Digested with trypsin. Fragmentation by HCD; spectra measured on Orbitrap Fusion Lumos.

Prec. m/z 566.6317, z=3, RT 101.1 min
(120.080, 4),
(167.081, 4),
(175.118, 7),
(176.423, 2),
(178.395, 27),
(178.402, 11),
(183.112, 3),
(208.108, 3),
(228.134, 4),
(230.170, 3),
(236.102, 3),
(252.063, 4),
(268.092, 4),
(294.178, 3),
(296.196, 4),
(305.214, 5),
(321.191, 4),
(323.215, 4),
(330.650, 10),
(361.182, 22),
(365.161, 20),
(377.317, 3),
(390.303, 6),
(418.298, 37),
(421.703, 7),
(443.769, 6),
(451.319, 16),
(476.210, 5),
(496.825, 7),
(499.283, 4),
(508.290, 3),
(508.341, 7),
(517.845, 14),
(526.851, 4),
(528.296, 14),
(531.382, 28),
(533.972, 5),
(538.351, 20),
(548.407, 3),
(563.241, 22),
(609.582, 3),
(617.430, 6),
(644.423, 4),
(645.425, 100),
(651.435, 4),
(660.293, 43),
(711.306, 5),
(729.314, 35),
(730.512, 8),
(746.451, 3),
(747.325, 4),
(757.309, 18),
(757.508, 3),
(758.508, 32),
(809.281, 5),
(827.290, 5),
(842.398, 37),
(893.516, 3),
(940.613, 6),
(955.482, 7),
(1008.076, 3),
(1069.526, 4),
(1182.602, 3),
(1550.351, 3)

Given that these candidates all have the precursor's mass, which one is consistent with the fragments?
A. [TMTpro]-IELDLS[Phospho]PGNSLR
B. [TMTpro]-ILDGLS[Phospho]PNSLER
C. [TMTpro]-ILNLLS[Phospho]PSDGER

C, which is [TMTpro]-ILNLLS[Phospho]PSDGER. Matched ions (b and y): 2 for A, 3 for B and 11 for C.

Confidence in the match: high, 99%
Peak annotations:
| m/z | ion |
|---|---|
| 175.118 | y1 |
| 361.182 | y3 |
| 476.210 | y4 |
| 563.241 | y5 |
| 660.293 | y6 |
| 330.650 | y6++ |
| 827.290 | y7 |
| 418.298 | b1 |
| 531.382 | b2 |
| 645.425 | b3 |
| 758.508 | b4 |
| 729.314 | y7-H3PO4 |
| 809.281 | y7-H2O |
| 365.161 | y7-H3PO4++ |
| 842.398 | y8-H3PO4 |
| 421.703 | y8-H3PO4++ |
| 955.482 | y9-H3PO4 |
| 1069.526 | y10-H3PO4 |
| 1182.602 | y11-H3PO4 |
| 940.613 | b6-H3PO4 |
| 390.303 | a1 |
| 617.430 | a3 |
| 730.512 | a4 |
| 533.972 | precursor-H3PO4+++ |
| 228.134 | internal-LN |
| 305.214 | cleaved tag |